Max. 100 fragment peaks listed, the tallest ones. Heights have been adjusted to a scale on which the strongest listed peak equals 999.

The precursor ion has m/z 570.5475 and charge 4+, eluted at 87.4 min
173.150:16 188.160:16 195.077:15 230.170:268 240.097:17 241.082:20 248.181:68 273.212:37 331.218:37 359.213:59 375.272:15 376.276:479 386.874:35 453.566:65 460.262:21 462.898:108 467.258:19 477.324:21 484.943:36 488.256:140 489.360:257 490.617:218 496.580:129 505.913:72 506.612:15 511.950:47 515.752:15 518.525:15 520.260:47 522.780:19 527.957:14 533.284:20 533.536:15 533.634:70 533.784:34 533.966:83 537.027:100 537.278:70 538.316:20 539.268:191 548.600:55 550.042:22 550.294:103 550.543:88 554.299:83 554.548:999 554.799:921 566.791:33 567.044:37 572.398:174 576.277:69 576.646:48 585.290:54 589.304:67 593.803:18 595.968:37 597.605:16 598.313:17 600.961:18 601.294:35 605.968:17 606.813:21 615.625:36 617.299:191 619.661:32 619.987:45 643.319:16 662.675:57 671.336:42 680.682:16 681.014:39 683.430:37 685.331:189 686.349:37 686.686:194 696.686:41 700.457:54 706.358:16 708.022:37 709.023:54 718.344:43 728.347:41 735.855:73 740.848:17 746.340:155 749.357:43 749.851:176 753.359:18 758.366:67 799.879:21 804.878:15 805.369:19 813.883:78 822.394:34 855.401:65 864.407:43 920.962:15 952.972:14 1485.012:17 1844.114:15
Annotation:
ion	m/z
y1 +K[+229.1629]	376.28
y2 +L	489.36
y10^3	511.95
b1 +[+229.1629]-E	359.21
b2 +E	488.26
b3 +E	617.30
b4 +E	746.34
b6^2 +QR	515.75
b7^2 +R	593.80
b9^3 +AE	462.90
b10^2 +E	758.37
b10^3	505.91
b11^2 +Q	822.39
b11^3	548.60
b12^3 +M[+15.9949]	597.61
y3-64	572.40
y4-64	700.46
b7-17^2	585.29
b9-17^2	685.33
b10-18^2	749.36
b10-17^2	749.85
b11-17^2	813.88
a1	331.22
a2	460.26
a3	589.30
a4	718.34
prec-64^4	554.55
tag ion	230.17
prec-64^4 iso1	554.80
What it could be:
#1 [+229.1629]-EEEEQRRAEEQM[+15.9949]LK[+229.1629]	99%
Modifications: a TMT 6/10/11-plex tag on the N-terminus, oxidation on M12 and a TMT 6/10/11-plex tag on K14 | Monoisotopic mass: 2278.1629 Da | Explained intensity: 61% | Cleavages seen: 11 of 13 | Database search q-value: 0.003 | From protein: Eukaryotic translation initiation factor 3 subunit A (EIF3A, Q14152) | Taxon: Homo sapiens

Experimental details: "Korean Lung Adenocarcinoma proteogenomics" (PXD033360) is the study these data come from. The sample material stems from Homo sapiens. Recorded for this sample: material: lung tissue; clinical group: never-smoker lung adenocarcinoma without EGFR or ALK alteration; extract: tryptic peptides, high-pH reversed-phase fraction, global proteome; fraction: 24. Digested with trypsin. Instrument: Q Exactive (fragmentation by HCD).